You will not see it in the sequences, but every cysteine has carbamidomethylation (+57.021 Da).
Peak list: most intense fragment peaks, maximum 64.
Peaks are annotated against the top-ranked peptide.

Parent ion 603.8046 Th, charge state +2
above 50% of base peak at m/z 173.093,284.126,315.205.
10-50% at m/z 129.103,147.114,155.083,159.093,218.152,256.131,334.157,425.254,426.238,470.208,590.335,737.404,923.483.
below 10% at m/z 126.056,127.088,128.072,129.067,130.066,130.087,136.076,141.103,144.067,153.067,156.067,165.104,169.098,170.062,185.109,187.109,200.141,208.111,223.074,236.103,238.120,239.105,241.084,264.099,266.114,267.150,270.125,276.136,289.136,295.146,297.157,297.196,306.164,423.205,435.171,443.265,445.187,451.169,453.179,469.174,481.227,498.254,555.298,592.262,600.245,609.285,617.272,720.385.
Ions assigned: 128.07 a1, 129.10 y1-H2O, 130.09 y1-NH3, 141.10 internal-PA-CO, 147.11 y1, 156.07 b1, 159.09 imm W, 169.10 internal-PA, 200.14 y2-H2O, 218.15 y2, 256.13 a2, 266.11 b2-H2O, 267.15 internal-FF-CO, 276.14 internal-FQ, 284.13 b2, 295.15 internal-FF, 297.16 internal-QPA, 297.20 y3-H2O, 306.16 internal-WF-CO, 315.21 y3, 334.16 internal-WF, 423.21 internal-FFQ, 425.25 y4-H2O, 426.24 y4-NH3, 443.27 y4, 453.18 b3-NH3, 470.21 b3, 481.23 internal-WFF, 590.34 y5, 600.25 b4-NH3, 609.29 internal-QWFF, 617.27 b4, 737.40 y6, 923.48 y7
Putative IDs: {"[Delta:H(2)C(2)]-EQWFFQPAK": "good"}
Modifications: an acetaldehyde adduct on the N-terminus
Share of listed intensity explained: 72%
Cleavages seen: 8 of 8
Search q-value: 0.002
Observed mass: 1205.595 Da
Order taken from the database: none

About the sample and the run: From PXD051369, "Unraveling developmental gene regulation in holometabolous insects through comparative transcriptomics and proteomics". Sampled organism(s): Bombyx mori. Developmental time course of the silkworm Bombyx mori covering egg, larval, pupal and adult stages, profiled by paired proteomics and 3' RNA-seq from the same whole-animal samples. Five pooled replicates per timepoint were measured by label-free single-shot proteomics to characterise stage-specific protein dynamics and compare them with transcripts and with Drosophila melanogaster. Sample details: material: whole animal; time: egg, freshly laid (white); stage: egg. Proteins were subjected to digestion with trypsin. For these measurements the instrument was Orbitrap Exploris 480 and fragmentation was done by HCD.